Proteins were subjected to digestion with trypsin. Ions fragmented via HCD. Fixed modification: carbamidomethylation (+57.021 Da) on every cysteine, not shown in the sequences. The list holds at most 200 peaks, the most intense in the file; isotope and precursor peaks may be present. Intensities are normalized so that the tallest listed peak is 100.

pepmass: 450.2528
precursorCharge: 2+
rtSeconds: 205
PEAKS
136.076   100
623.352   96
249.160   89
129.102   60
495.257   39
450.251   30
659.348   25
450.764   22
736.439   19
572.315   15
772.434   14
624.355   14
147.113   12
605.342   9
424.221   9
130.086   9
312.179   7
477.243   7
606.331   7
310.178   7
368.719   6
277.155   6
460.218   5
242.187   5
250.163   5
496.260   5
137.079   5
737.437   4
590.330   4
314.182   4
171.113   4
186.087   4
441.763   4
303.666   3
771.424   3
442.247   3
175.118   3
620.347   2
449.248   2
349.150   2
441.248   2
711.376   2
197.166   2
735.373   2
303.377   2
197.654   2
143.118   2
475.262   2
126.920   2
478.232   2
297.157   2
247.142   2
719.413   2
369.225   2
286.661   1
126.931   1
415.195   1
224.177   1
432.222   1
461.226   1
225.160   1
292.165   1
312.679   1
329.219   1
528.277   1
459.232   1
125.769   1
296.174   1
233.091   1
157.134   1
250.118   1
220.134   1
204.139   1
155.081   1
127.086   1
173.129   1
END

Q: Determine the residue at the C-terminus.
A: K, lysine.

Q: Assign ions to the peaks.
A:
- y1 +K, 147.11
- y2 +Y, 310.18
- y3 +N, 424.22
- y4 +A, 495.26
- y5 +K, 623.35
- y5 2+, 312.18
- y6 +I, 736.44
- y6 2+, 368.72
- b2 +YI, 277.16
- b5 +KAN, 590.33
- y1-H2O, 129.10
- y1-NH3, 130.09
- y2-H2O, 292.17
- y4-H2O, 477.24
- y4-NH3, 478.23
- y5-NH3, 606.33
- y5-NH3 2+, 303.67
- y6-NH3, 719.41
- b5-H2O, 572.32
- b5-H2O 2+, 286.66
- a2, 249.16
- precursor-H2O 2+, 441.25
- precursor 2+, 450.25
- internal AN, 186.09
- internal IK, 242.19
- internal KAN, 314.18
- internal ANY, 349.15
- imm Y, 136.08
- imm Y isotope, 137.08
- a2 isotope, 250.16
- y5 2+ isotope, 312.68
- y4 isotope, 496.26
- y5 isotope, 624.36
- y6 isotope, 737.44

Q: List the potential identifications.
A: YIKANYK (confidence 99%)